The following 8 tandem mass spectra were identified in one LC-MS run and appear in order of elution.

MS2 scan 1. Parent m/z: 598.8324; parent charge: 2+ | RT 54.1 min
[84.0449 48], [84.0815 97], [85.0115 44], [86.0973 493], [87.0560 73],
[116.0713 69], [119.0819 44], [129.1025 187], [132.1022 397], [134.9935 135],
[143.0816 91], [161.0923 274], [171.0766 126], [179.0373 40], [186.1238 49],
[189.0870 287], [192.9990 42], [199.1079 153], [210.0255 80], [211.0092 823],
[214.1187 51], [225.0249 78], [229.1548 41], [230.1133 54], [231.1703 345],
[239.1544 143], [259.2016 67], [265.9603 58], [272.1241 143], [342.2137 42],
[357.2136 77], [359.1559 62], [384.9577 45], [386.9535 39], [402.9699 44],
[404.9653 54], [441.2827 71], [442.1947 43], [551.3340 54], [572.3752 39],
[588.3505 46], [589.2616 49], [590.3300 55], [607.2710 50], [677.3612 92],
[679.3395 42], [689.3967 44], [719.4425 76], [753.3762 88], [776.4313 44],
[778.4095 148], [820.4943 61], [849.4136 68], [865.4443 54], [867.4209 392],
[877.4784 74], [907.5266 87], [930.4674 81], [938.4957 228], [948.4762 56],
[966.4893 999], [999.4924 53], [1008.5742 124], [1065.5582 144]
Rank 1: TSTSTFKNVVL 99%
Modifications: none
Precursor error: +4.5 ppm
Explained intensity: 60%
Protein's organism: Tenebrio molitor
Interpreted peaks: 966.49 [b9]; 86.10 [imm(L/I)]; 132.10 [y1]; 867.42 [b8]; 231.17 [y2]; 189.09 [b2]; 161.09 [a2]; 938.50 [a9]; 1065.56 [b10]; 272.12 [b3-H2O]; 171.08 [b2-H2O]; 1008.57 [y9]; 84.08 [imm(K-NH3)]; 753.38 [b7]; 907.53 [y8]; 719.44 [y6]; 87.06 [imm(N)]; 441.28 [int(KNVV)]; 849.41 [b8-H2O]; 359.16 [b4-H2O]; 820.49 [y7]; 948.48 [b9-H2O]; 214.12 [int(NV)]; 607.27 [b6-H2O]; 186.12 [int(NV-CO)]; 342.21 [int(KNV)]; 572.38 [y5]

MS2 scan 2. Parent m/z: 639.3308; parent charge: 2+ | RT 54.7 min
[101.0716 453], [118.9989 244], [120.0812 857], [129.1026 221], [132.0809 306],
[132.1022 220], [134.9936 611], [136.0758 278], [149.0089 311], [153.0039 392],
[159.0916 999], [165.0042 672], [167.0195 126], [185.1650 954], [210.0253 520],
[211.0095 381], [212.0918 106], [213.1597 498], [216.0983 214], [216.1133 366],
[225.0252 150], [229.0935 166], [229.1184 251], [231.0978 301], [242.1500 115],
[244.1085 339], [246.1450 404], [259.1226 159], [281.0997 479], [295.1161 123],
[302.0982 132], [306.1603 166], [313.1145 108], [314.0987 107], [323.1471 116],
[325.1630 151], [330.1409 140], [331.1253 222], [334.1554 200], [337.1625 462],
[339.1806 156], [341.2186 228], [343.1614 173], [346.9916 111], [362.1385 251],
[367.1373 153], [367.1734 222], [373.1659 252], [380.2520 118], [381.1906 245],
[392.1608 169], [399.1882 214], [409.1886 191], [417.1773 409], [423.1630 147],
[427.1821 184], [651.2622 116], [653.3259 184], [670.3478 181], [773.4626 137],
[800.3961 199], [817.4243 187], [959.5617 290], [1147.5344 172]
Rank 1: VLQGNSAFTNNL 99%
Modifications: none
Precursor error: +4.6 ppm
Explained intensity: 28%
Protein's organism: Tenebrio molitor
Interpreted peaks: 185.17 [a2]; 120.08 [imm(F)]; 213.16 [b2]; 101.07 [imm(Q)]; 246.15 [y2]; 229.12 [y2-NH3]; 341.22 [b3]; 132.10 [y1]; 800.40 [b8-NH3]; 817.42 [b8]; 653.33 [b7-NH3]; 670.35 [b7]; 343.16 [y3-NH3]; 330.14 [int(TNN)]

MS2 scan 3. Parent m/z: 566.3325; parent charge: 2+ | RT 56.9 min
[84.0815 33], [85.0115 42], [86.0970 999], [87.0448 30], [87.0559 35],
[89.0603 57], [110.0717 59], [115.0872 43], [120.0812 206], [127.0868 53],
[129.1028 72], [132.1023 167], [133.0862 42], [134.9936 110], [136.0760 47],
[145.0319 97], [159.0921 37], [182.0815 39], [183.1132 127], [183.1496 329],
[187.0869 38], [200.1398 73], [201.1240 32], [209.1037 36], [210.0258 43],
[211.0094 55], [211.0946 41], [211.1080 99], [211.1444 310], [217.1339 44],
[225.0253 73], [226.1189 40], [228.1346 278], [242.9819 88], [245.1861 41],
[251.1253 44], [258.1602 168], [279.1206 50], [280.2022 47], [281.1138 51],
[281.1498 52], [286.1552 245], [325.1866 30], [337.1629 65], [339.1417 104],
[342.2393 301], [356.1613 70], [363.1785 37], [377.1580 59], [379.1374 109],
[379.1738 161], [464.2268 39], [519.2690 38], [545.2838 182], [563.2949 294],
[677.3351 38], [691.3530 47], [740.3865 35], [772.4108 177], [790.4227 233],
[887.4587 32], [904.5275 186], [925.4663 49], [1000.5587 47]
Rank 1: LNPQHTVPIL 99%
Modifications: none
Precursor error: +5.0 ppm
Explained intensity: 58%
Interpreted peaks: 86.10 [imm(L/I)]; 183.15 [int(PI-CO)]; 211.14 [int(PI)]; 342.24 [y3]; 563.29 [int(PQHTV)]; 228.13 [b2]; 790.42 [b7]; 904.53 [y8]; 772.41 [b7-H2O]; 132.10 [y1]; 183.11 [int(TV-H2O)]; 211.11 [b2-NH3]; 200.14 [a2]; 110.07 [imm(H)]; 691.35 [b6]; 1000.56 [b9]; 245.19 [y2]; 226.12 [int(PQ)]; 464.23 [int(PQHT)]; 363.18 [int(PQH)]; 87.06 [imm(N)]; 201.12 [int(TV)]; 325.19 [b3]

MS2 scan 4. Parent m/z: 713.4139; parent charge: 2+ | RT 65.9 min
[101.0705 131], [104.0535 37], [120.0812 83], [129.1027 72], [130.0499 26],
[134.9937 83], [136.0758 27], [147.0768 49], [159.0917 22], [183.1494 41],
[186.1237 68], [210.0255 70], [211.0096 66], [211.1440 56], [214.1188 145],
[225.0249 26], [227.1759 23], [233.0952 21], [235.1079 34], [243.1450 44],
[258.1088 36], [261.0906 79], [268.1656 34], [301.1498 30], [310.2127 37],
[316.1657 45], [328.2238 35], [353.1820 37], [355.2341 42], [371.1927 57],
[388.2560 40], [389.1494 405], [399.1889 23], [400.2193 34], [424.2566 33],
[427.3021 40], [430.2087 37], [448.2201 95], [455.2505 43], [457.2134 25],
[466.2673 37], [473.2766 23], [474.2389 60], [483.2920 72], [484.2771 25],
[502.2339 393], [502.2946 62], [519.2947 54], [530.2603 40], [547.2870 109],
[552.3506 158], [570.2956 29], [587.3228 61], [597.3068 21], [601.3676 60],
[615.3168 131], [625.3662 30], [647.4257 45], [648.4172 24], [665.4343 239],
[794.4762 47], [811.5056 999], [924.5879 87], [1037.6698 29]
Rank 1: MEQLIPIVNKLQ 99%
Modifications: none
Precursor error: +5.0 ppm
Explained intensity: 73%
Protein's organism: Tenebrio molitor
Interpreted peaks: 811.51 [y7]; 389.15 [b3]; 502.23 [b4]; 665.43 [int(PIVNKL)]; 552.35 [int(PIVNK)]; 214.12 [int(VN)]; 101.07 [imm(Q)]; 615.32 [b5]; 924.59 [y8]; 261.09 [b2]; 186.12 [int(VN-CO)]; 502.29 [y4]; 587.32 [a5]; 601.37 [y5]; 474.24 [a4]; 371.19 [int(EQL)]; 211.14 [int(IP)]; 147.08 [y1]; 794.48 [y7-NH3]; 243.15 [int(NK)]; 355.23 [int(QLI)]; 183.15 [int(IP-CO)]; 388.26 [y3]; 104.05 [imm(M)]; 310.21 [int(PIV)]; 353.18 [int(EQL-H2O)]; 258.11 [int(EQ)]; 424.26 [int(PIVN)]; 1037.67 [y9]; 130.05 [y1-NH3]; 484.28 [int(EQLI)]; 227.18 [int(LI)]; 597.31 [b5-H2O]; 233.10 [a2]

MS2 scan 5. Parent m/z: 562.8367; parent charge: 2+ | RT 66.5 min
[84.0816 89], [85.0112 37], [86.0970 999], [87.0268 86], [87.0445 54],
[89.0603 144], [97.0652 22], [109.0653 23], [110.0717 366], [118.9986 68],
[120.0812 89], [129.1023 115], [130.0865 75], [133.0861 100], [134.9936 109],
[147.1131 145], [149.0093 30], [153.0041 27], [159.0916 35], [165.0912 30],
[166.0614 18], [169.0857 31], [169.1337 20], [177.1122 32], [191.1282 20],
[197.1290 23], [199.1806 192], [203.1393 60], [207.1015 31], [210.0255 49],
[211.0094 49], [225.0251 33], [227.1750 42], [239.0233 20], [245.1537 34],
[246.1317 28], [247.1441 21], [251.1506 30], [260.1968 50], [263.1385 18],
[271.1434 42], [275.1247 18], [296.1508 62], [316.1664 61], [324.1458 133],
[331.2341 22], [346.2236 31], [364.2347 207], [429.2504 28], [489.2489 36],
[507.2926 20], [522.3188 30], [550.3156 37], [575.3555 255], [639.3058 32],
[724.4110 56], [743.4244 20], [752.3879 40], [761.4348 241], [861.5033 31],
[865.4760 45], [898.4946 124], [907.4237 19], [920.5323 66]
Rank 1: LIHWPFALK 99%
Modifications: none
Precursor error: +4.1 ppm
Explained intensity: 69%
Protein's organism: Tenebrio molitor
Interpreted peaks: 86.10 [imm(L/I)]; 110.07 [imm(H)]; 575.36 [y5]; 761.43 [y6]; 364.23 [b3]; 199.18 [a2]; 147.11 [y1]; 324.15 [int(HW)]; 898.49 [y7]; 129.10 [y1-H2O]; 84.08 [imm(K-NH3)]; 120.08 [imm(F)]; 130.09 [y1-NH3]; 296.15 [int(HW-CO)]; 316.17 [int(PFA)]; 260.20 [y2]; 865.48 [b7]; 227.18 [b2]; 550.32 [b4]; 159.09 [imm(W)]; 346.22 [b3-H2O]; 522.32 [a4]; 251.15 [int(IH)]; 429.25 [int(PFAL)]; 331.23 [y3]

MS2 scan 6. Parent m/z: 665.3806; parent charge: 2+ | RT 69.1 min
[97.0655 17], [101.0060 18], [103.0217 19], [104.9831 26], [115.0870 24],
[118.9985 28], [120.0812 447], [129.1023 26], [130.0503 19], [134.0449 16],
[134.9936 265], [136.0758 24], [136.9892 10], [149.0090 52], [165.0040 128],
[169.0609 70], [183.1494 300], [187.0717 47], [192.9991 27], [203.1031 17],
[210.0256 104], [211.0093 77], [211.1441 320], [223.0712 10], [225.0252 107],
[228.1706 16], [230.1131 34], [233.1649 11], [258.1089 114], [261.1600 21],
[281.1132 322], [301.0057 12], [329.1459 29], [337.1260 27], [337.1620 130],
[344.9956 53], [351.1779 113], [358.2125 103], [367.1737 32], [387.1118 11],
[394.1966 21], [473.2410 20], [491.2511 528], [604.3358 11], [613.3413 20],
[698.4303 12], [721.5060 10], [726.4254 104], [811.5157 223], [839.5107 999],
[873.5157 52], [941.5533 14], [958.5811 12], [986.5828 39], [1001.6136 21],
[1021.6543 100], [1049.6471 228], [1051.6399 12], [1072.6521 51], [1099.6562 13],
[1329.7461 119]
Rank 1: [Acetyl]-SGAAKRLIPLFD 99%
Modifications: acetylation on the N-terminus
Precursor error: +1.1 ppm
Explained intensity: 75%
Protein's organism: Tenebrio molitor
Interpreted peaks: 839.51 [b8]; 491.25 [y4]; 120.08 [imm(F)]; 281.11 [y2]; 211.14 [int(IP)]; 183.15 [int(IP-CO)]; 1049.65 [b10]; 811.52 [a8]; 1329.75 [prec]; 258.11 [b3]; 726.43 [b7]; 358.21 [int(PLF)]; 1021.65 [a10]; 169.06 [b2-H2O]; 873.52 [y7]; 1072.65 [y9]; 187.07 [b2]; 230.11 [a3]; 329.15 [b4]; 261.16 [int(LF)]; 1001.61 [y8]; 394.20 [y3]; 613.34 [b6]; 473.24 [y4-H2O]; 130.05 [b1]; 134.04 [y1]; 698.43 [a7]; 233.16 [int(LF-CO)]; 604.34 [y5]

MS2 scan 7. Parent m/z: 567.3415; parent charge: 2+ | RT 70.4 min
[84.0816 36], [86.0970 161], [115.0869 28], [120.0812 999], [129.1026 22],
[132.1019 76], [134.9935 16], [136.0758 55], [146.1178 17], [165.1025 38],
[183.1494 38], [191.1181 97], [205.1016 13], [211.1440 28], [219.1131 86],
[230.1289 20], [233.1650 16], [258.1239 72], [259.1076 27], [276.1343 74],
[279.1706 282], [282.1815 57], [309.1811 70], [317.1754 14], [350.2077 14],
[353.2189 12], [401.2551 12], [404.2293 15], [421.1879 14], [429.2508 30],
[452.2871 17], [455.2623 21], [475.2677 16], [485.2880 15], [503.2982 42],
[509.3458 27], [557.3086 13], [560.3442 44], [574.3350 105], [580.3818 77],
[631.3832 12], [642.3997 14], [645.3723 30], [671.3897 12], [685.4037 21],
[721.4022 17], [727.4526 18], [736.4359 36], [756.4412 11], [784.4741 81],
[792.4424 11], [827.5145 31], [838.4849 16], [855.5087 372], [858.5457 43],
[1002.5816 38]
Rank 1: FQKVAPIAFL 99%
Modifications: none
Precursor error: +3.5 ppm
Explained intensity: 82%
Interpreted peaks: 120.08 [imm(F)]; 855.51 [b8]; 279.17 [y2]; 86.10 [imm(L/I)]; 574.34 [b5]; 191.12 [int(AF-CO)]; 219.11 [int(AF)]; 784.47 [b7]; 132.10 [y1]; 276.13 [b2]; 258.12 [b2-H2O]; 282.18 [int(API)]; 560.34 [y5]; 858.55 [y8]; 503.30 [b4]; 1002.58 [b9]; 183.15 [int(PI-CO)]; 84.08 [imm(K-NH3)]; 827.51 [a8]; 429.25 [int(PIAF)]; 211.14 [int(PI)]; 259.11 [b2-NH3]; 838.48 [b8-NH3]; 485.29 [b4-H2O]; 404.23 [b3]; 350.21 [y3]; 557.31 [b5-NH3]; 631.38 [y6]; 671.39 [b6]; 353.22 [int(APIA)]

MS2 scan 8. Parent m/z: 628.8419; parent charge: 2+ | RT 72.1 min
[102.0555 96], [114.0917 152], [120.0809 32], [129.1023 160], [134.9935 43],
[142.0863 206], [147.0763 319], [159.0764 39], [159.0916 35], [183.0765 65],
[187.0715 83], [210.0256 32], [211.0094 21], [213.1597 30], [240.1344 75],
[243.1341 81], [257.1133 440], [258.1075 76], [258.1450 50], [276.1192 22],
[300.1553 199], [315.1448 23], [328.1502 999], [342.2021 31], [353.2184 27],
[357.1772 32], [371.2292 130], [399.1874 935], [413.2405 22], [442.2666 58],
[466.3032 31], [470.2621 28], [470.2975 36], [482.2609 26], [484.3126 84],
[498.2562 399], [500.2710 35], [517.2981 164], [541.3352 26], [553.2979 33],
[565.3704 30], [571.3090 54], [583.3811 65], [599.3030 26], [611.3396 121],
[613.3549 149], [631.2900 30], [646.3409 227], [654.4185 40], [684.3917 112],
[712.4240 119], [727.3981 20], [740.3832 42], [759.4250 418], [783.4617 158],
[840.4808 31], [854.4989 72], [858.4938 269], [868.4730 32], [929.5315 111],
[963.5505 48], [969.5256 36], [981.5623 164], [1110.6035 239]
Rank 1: [Acetyl]-VDAAVLEKLEAG 99%
Modifications: acetylation on the N-terminus
Precursor error: +2.6 ppm
Explained intensity: 82%
Protein's organism: Tenebrio molitor
Interpreted peaks: 328.15 [b3]; 399.19 [b4]; 257.11 [b2]; 759.43 [y7]; 498.26 [b5]; 147.08 [y2]; 858.49 [y8]; 1110.60 [b10]; 646.34 [y6]; 142.09 [b1]; 300.16 [a3]; 517.30 [y5]; 981.56 [b9]; 114.09 [a1]; 371.23 [int(LEK)]; 611.34 [b6]; 929.53 [y9]; 102.06 [imm(E)]; 484.31 [int(LEKL)]; 187.07 [int(DA)]; 243.13 [int(LE)]; 258.11 [y3-H2O]; 240.13 [int(EK-H2O)]; 442.27 [int(KLEA)]; 258.15 [int(EK)]; 963.55 [b9-H2O]; 740.38 [b7]; 159.08 [int(DA-CO)]; 470.30 [int(VLEK)]; 500.27 [y5-NH3]; 357.18 [int(DAAV)]; 868.47 [b8]; 840.48 [y8-H2O]; 342.20 [int(VLE)]; 213.16 [int(VL)]; 470.26 [a5]; 353.22 [int(LEK-H2O)]; 276.12 [y3]; 413.24 [int(AVLE)]

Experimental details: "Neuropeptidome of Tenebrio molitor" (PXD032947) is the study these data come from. Organism of origin: Tenebrio molitor. CNS tissue extracts, partly reduced, carbamidomethylated and digested with Lys-C and trypsin; desalted on SDB-RPS StageTips; nanoLC on in-house 50 cm C18 column (formic acid/acetonitrile gradient) coupled to Q Exactive Plus. No protease digestion was performed before the peptides were measured.